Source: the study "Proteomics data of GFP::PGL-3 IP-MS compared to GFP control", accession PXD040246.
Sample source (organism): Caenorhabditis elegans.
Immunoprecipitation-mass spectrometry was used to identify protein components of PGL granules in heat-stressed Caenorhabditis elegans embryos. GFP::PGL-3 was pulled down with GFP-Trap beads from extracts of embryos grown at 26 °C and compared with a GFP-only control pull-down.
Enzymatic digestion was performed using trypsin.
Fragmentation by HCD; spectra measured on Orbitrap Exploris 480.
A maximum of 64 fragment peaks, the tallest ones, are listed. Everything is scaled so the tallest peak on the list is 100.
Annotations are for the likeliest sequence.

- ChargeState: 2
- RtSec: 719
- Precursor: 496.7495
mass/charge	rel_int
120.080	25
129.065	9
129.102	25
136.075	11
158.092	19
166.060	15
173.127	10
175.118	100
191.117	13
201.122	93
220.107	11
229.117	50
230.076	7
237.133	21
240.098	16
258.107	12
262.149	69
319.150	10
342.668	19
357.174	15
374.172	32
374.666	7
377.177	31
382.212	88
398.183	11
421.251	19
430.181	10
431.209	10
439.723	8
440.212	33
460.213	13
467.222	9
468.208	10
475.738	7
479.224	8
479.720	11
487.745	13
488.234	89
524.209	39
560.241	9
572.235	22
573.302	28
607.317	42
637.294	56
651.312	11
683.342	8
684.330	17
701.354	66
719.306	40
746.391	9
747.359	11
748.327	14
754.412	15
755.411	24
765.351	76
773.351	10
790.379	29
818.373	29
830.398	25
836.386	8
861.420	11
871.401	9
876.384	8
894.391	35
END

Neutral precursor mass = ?
991.484 Da; that is (m/z − 1.00728) times 2.

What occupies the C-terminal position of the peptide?
It is arginine (R).

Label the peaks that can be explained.
mz,ion
175.118,y1 +R
421.251,y3 +FV
607.317,y5 +GE
382.212,y6++ +R
439.723,y7++ +D
230.076,b2 +ND
572.235,b5 +RGE
719.306,b6 +F
818.373,b7 +V
158.092,y1-NH3
746.391,y6-NH3
861.420,y7-NH3
431.209,y7-NH3++
790.379,a7
487.745,p-H2O++
488.234,p-NH3++
120.080,imm(F)

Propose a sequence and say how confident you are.
NDRGEFVR (confidence 99%)